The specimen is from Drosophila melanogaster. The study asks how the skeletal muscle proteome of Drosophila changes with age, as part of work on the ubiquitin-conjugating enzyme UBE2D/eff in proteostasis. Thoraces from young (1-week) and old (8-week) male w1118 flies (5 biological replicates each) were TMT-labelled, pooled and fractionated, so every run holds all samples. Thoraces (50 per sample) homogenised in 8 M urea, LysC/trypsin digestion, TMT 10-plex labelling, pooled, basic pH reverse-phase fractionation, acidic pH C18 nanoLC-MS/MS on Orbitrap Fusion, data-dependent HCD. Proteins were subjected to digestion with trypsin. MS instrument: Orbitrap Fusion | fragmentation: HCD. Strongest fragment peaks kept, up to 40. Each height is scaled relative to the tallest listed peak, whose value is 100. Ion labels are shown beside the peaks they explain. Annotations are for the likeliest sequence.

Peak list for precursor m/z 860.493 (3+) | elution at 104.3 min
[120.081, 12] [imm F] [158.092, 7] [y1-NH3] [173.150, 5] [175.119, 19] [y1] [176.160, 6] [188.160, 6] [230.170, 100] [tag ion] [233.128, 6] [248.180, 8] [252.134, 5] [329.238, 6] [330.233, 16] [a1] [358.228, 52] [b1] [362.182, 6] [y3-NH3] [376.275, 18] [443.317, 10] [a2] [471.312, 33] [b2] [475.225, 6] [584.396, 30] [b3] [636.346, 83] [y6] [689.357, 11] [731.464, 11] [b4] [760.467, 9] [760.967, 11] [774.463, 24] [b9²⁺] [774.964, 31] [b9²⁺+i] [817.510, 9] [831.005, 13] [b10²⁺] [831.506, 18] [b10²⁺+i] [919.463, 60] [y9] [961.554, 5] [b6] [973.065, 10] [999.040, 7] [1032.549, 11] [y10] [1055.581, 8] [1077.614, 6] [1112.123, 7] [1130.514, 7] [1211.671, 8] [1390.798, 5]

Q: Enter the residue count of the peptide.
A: Residue count: 19.

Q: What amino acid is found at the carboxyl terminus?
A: Arginine, R.

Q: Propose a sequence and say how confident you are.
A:
  (+229.16)-QILFETTQK(+229.16)IPADGSLFGR (99%)

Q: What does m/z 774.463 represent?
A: Peak at m/z 774.463, assigned b9²⁺: the first 9 residues (QILFETTQK), charge 2+.

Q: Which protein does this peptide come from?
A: Apolipophorins (apolpp, Q9V496), residues 2142 to 2160.

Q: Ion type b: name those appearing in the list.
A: b1, b2, b3, b4, b6, b9 and b10.